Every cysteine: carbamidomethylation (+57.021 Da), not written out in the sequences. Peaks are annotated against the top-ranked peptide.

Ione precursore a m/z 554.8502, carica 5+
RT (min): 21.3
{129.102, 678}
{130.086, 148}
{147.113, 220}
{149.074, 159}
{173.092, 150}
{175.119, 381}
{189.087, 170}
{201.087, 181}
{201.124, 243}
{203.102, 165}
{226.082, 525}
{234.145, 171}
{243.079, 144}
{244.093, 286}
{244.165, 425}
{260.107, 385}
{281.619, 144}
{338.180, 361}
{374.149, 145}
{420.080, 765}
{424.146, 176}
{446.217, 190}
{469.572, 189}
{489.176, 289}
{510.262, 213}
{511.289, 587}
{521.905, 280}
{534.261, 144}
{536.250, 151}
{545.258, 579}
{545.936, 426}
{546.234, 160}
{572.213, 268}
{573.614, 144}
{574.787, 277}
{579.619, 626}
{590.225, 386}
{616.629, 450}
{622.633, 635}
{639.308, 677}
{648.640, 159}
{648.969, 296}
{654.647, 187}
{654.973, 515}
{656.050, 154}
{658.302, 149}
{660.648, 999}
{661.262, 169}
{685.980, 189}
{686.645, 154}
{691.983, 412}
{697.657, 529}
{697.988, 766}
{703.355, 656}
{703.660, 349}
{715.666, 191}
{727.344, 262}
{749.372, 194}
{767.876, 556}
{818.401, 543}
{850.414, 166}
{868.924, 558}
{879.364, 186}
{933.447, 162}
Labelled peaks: 173.092: TA internal, 175.119: y1, 201.087: AE internal, 203.102: TT internal, 226.082: EN-H2O internal, 243.079: b2-NH3, 244.093: EN internal, 260.107: b2, 338.180: y5++, 374.149: b3, 446.217: y7++, 489.176: b4, 510.262: y8++, 545.936: y13+++, 572.213: b5-H2O, 574.787: y9++, 579.619: y14+++, 590.225: b5, 622.633: y15+++, 639.308: y10++, 660.648: y16+++, 661.262: b6, 703.355: y11++, 703.660: y17+++, 727.344: y18+++, 767.876: y12++, 818.401: y13++, 868.924: y14++, 933.447: y15++
Assignment: MQNDTAENETTEKEEKSESRQER with an M+1 precursor (very likely, 90%)
Modifications: none; Theoretical neutral mass: 2768.2155 Da; Matched intensity: 52%; Source protein: Caldesmon (CALD1, Q05682); Position in protein: 137-159; Species: Homo sapiens; Observed mass: 2769.215 Da (M+1 peak); Order not fixed by the main ion series: M1-Q2, S17-E18, S19-E22

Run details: Taxon: Homo sapiens. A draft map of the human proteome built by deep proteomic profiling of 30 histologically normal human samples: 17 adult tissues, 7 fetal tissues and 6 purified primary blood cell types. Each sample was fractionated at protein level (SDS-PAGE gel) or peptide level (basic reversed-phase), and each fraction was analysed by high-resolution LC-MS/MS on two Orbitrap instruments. Conditions of this sample: clinical group: histologically normal; time: fetal; material: gut; extract: basic reversed-phase peptide fractionation; method: basic reversed-phase fractionation, LTQ Orbitrap Elite; fraction: 01. Proteins were cut into peptides with trypsin. Peptide fragmentation: HCD.